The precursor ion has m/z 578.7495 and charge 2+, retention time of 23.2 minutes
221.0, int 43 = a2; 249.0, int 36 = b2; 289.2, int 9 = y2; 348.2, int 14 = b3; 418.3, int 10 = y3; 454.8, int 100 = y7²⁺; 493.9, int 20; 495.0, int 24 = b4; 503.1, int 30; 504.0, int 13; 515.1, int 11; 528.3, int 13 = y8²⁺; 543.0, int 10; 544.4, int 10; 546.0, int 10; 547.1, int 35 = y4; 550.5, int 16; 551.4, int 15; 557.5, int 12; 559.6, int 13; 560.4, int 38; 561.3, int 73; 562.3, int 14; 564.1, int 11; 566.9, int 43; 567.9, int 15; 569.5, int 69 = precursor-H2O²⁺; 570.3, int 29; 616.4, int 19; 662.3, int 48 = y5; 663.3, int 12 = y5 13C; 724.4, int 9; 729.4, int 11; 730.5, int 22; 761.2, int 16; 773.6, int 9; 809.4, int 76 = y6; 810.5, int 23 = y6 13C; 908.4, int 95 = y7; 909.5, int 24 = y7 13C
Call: TFVM[+15.9949]DEENR, probability 0.99
Modified residues: oxidation on M4; Molecular formula: C47H73N13O19S; Error: -1.9 ppm; Explained intensity: 57%; Bond coverage: 7 of 8; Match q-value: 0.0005; Observed mass: 1155.484 Da

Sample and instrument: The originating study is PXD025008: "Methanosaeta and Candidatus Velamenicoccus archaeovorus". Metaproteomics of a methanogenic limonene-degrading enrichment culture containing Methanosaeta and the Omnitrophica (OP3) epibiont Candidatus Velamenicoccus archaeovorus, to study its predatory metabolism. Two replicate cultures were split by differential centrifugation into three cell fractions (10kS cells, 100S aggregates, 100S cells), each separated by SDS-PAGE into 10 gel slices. Sample details: run type: fraction series; organism: Methanosaeta and Candidatus Velamenicoccus archaeovorus (enrichment culture); material: cells; medium: methanogenic medium with limonene as carbon source; fraction: gel slice 02. Proteolytic enzyme: trypsin. How were the spectra acquired? On LTQ Orbitrap Velos, using CID. Fragments were measured at unit resolution, so match them within 0.5 m/z.